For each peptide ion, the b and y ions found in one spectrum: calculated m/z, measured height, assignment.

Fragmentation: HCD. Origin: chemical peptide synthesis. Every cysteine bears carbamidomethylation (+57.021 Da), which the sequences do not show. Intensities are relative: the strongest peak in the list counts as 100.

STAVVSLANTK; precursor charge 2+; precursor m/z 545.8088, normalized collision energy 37
147.113 : 10 [y1]
189.087 : 34 [b2]
248.160 : 30 [y2]
260.124 : 59 [b3]
317.182 : 3 [y6²⁺]
359.193 : 28 [b4]
362.203 : 57 [y3]
366.716 : 1 [y7²⁺]
433.241 : 61 [y4]
458.261 : 2 [b5]
545.293 : 1 [b6]
546.325 : 36 [y5]
633.357 : 100 [y6]
732.425 : 98 [y7]
831.493 : 28 [y8]
902.531 : 22 [y9]

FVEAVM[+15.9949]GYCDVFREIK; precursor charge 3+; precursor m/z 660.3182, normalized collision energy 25
147.113 : 1 [y1]
247.144 : 19 [b2]
260.197 : 2 [y2]
376.187 : 5 [b3]
447.224 : 3 [b4]
533.771 : 1 [y8²⁺]
546.292 : 1 [b5]
615.303 : 1 [y9²⁺]
643.814 : 6 [y10²⁺]
717.331 : 11 [y11²⁺]
766.865 : 12 [y12²⁺]
791.477 : 1 [y6]
802.384 : 23 [y13²⁺]
860.379 : 1 [b14²⁺]
866.905 : 100 [y14²⁺]
913.412 : 1 [b8]
916.440 : 9 [y15²⁺]
1066.535 : 1 [y8]

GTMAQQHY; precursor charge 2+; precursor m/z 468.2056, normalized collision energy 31
159.076 : 28 [b2]
182.081 : 4 [y1]
288.132 : 2 [y4²⁺]
290.117 : 6 [b3]
319.140 : 77 [y2]
323.651 : 2 [y5²⁺]
361.154 : 4 [b4]
377.669 : 1 [b7²⁺]
389.171 : 9 [y6²⁺]
439.695 : 1 [y7²⁺]
447.199 : 16 [y3]
489.213 : 1 [b5]
575.257 : 21 [y4]
646.294 : 100 [y5]
754.330 : 1 [b7]
777.335 : 42 [y6]

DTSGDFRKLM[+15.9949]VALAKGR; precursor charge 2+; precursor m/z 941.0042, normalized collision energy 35
175.119 : 60 [y1]
217.082 : 10 [b2]
232.140 : 24 [y2]
360.235 : 15 [y3]
361.135 : 3 [b4]
431.272 : 19 [y4]
476.162 : 9 [b5]
544.357 : 11 [y5]
615.394 : 18 [y6]
623.231 : 4 [b6]
629.892 : 4 [y11²⁺]
703.427 : 100 [y12²⁺]
714.462 : 19 [y7]
779.332 : 14 [b7]
832.967 : 10 [y15²⁺]
861.497 : 8 [y8]
883.491 : 52 [y16²⁺]
907.427 : 7 [b8]
1020.511 : 6 [b9]
1102.677 : 6 [y10]

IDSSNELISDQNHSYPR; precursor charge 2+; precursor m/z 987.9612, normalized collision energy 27
175.119 : 3 [y1]
229.118 : 3 [b2]
272.172 : 27 [y2]
316.150 : 1 [b3]
435.235 : 13 [y3]
517.225 : 1 [b5]
522.267 : 19 [y4]
608.789 : 1 [y10²⁺]
646.268 : 21 [b6]
659.326 : 11 [y5]
665.331 : 5 [y11²⁺]
729.852 : 4 [y12²⁺]
759.352 : 20 [b7]
773.369 : 10 [y6]
786.874 : 10 [y13²⁺]
830.390 : 7 [y14²⁺]
872.436 : 8 [b8]
873.906 : 55 [y15²⁺]
901.427 : 24 [y7]
931.419 : 12 [y16²⁺]
959.468 : 1 [b9]
1016.454 : 17 [y8]
1074.495 : 3 [b10]
1103.486 : 100 [y9]
1216.571 : 53 [y10]
1329.655 : 30 [y11]
1453.655 : 6 [b13]
1458.697 : 9 [y12]
1540.687 : 5 [b14]
1572.740 : 3 [y13]
1703.751 : 9 [b15]

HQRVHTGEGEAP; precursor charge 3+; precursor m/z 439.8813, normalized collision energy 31
116.071 : 100 [y1]
187.108 : 10 [y2]
266.125 : 3 [b2]
329.680 : 3 [b5²⁺]
380.204 : 4 [b6²⁺]
408.715 : 7 [b7²⁺]
422.226 : 3 [b3]
473.236 : 21 [b8²⁺]
501.747 : 40 [b9²⁺]
521.294 : 4 [b4]
566.268 : 72 [b10²⁺]
601.787 : 14 [b11²⁺]
658.353 : 13 [b5]

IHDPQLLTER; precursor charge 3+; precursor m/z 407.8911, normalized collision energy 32
175.119 : 42 [y1]
203.108 : 6 [y3²⁺]
251.150 : 36 [b2]
259.650 : 3 [y4²⁺]
296.148 : 7 [b5²⁺]
304.162 : 14 [y2]
366.177 : 78 [b3]
405.209 : 100 [y3]
463.230 : 5 [b4]
518.293 : 75 [y4]
591.289 : 43 [b5]
631.377 : 35 [y5]
704.373 : 15 [b6]
759.436 : 1 [y6]

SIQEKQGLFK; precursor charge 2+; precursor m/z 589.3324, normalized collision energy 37
147.113 : 100 [y1]
201.123 : 76 [b2]
294.181 : 98 [y2]
329.182 : 33 [b3]
360.724 : 4 [y6²⁺]
386.203 : 16 [b7²⁺]
407.265 : 13 [y3]
458.225 : 15 [b4]
464.287 : 86 [y4]
489.274 : 13 [y8²⁺]
545.816 : 17 [y9²⁺]
592.345 : 54 [y5]
714.378 : 10 [b6]
720.440 : 79 [y6]
771.400 : 20 [b7]
849.483 : 100 [y7]
884.484 : 9 [b8]
977.541 : 91 [y8]

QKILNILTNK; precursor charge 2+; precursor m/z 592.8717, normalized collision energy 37
147.113 : 45 [y1]
257.161 : 10 [b2]
261.156 : 75 [y2]
362.203 : 100 [y3]
370.245 : 27 [b3]
475.287 : 70 [y4]
483.329 : 2 [b4]
528.842 : 7 [y9²⁺]
588.372 : 25 [y5]
597.372 : 2 [b5]
702.414 : 53 [y6]
710.456 : 2 [b6]
815.499 : 67 [y7]
928.583 : 48 [y8]
1056.678 : 2 [y9]

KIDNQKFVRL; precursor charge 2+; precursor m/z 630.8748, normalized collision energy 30
132.102 : 3 [y1]
242.186 : 11 [b2]
288.203 : 23 [y2]
357.213 : 32 [b3]
387.271 : 14 [y3]
452.772 : 11 [y7²⁺]
471.256 : 6 [b4]
510.285 : 60 [y8²⁺]
534.340 : 46 [y4]
565.327 : 31 [b9²⁺]
566.827 : 56 [y9²⁺]
599.315 : 5 [b5]
662.435 : 41 [y5]
727.410 : 10 [b6]
790.493 : 22 [y6]
874.478 : 3 [b7]
904.536 : 55 [y7]
973.547 : 6 [b8]
1019.563 : 100 [y8]
1132.647 : 36 [y9]

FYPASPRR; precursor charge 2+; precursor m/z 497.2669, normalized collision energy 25
175.119 : 6 [y1]
311.139 : 7 [b2]
342.201 : 100 [y6²⁺]
423.733 : 9 [y7²⁺]
428.273 : 3 [y3]
515.305 : 2 [y4]
586.342 : 3 [y5]
683.395 : 32 [y6]
819.415 : 4 [b7]